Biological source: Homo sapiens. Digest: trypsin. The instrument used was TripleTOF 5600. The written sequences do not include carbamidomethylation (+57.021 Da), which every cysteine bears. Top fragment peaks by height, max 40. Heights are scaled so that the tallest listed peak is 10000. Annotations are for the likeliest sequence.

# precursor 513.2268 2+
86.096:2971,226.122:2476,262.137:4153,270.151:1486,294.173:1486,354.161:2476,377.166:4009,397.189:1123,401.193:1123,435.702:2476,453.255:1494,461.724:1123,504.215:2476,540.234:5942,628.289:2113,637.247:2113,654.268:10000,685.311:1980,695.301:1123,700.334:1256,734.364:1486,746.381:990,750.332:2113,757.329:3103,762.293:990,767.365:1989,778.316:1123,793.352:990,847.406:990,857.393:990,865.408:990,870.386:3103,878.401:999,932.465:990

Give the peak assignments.
86.10 -> imm(L/I); 262.14 -> y2; 354.16 -> b3-H2O; 377.17 -> y3; 504.22 -> precursor-H2O++; 540.23 -> y4; 637.25 -> y5-NH3; 654.27 -> y5; 750.33 -> y6-NH3; 767.37 -> y6; 878.40 -> y7-H2O

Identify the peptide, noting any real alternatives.
EEINYDDK
Confidence in the match: 95%

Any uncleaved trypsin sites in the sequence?
There are none.

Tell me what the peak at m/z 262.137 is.
Peak m/z 262.137 -> y2: the last 2 residues (DK), charge 1+.